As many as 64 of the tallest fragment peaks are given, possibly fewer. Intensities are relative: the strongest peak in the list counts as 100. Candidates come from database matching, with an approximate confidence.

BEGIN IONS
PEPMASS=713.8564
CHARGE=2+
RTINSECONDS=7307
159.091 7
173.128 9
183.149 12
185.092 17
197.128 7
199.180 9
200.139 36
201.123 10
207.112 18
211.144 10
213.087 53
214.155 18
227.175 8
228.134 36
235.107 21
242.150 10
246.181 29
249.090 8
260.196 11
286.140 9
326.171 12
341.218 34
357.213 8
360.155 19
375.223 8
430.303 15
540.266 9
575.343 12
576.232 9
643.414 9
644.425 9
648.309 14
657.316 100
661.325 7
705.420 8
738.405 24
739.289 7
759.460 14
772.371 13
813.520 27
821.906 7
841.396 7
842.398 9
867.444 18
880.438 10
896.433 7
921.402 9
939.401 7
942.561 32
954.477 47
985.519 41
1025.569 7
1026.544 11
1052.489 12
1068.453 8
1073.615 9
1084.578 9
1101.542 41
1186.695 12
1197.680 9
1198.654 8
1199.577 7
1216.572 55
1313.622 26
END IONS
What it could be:
1. IPDFSEYTVEVK [near certain]
Modifications: none | Molecular formula: C66H99N13O22 | Calculated mass: 1425.7028 Da | Mass error: -3.2 ppm | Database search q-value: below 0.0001 | Protein match: Endoribonuclease YicC-like C-terminal domain-containing protein (aq_771, O66970) | Residues: 94-105 | Organism: Aquifex aeolicus | Measured neutral mass: 1425.698 Da | Residues whose order the peaks leave open: T8-V9, V11-K12
Peak labels: a2 183.149 | b2 211.144 | y2 246.181 | b3 326.171 | y3-H2O 357.213 | int. PDF 360.155 | y3 375.223 | y5 575.343 | int. PDFSE 576.232 | y11-H2O 2+ 648.309 | y11 2+ 657.316 | y6 738.405 | int. PDFSEY 739.289 | y7 867.444 | y8 954.477 | b9 1052.489 | y9 1101.542 | y10 1216.572 | y11 1313.622

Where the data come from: Material from Aquifex aeolicus was analysed. Conditions of this sample: strain: VF5; material: cells; medium: SME mineral medium with thiosulfate under H2/CO2; time: late exponential phase; extract: total protein extract (5% SDS), S-Trap digestion. The enzyme used for digestion was trypsin. Spectra were recorded on Q Exactive using HCD fragmentation.